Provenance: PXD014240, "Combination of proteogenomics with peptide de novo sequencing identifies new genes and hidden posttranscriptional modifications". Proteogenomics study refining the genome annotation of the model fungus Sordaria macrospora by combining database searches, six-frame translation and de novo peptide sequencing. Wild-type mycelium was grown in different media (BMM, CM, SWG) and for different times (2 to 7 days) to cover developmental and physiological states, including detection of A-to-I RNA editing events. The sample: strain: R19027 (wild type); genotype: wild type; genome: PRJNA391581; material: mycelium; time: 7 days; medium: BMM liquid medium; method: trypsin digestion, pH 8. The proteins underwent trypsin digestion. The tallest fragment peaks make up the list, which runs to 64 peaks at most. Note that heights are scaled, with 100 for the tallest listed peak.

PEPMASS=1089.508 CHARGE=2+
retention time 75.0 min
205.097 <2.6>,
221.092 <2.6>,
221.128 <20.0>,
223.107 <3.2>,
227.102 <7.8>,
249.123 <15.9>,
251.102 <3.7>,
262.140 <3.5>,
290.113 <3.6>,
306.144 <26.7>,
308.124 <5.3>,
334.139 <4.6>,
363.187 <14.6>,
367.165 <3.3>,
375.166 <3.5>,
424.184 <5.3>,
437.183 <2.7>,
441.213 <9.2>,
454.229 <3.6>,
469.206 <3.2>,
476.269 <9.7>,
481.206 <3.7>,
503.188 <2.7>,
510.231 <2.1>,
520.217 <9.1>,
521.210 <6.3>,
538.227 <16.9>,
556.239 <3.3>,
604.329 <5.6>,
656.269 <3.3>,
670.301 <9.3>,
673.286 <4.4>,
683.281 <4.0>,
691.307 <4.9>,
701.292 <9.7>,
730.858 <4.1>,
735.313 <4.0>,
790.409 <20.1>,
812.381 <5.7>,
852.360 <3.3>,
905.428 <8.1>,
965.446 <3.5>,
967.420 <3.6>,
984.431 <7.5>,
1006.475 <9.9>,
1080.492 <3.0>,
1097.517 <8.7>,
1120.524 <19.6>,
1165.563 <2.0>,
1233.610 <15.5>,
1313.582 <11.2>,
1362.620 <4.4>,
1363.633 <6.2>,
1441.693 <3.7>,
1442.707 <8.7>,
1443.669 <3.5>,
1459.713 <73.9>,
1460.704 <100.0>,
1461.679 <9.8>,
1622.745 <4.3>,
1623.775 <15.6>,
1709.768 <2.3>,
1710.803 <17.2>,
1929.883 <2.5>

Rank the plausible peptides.
#1 TFGYSYPELNTDWQITDK - 0.99

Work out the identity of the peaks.
  205.097 int(FG)
  221.092 int(GY)
  221.128 a2
  223.107 int(YS-28)
  227.102 int(PE)
  249.123 b2
  251.102 int(YS)
  262.140 y2
  290.113 int(GYS-18)
  306.144 b3
  308.124 int(GYS)
  363.187 y3
  441.213 a4
  454.229 int(PELN)
  469.206 b4
  476.269 y4
  538.227 b5-18
  556.239 b5
  604.329 y5
  670.301 int(PELNTD)
  701.292 b6-18
  790.409 y6
  905.428 y7
  965.446 y16^2
  1006.475 y8
  1080.492 p-18^2
  1120.524 y9
  1233.610 y10
  1441.693 y12-18
  1459.713 y12
  1460.704 y12 13C
  1929.883 y16

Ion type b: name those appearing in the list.
b2, b3, b4 and b5.

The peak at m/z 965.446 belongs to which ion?
The ion at m/z 965.446 is y16^2, corresponding to the last 16 residues (GYSYPELNTDWQITDK), charge 2+.

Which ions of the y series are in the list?
y2, y3, y4, y5, y6, y7, y8, y9, y10, y12 and y16.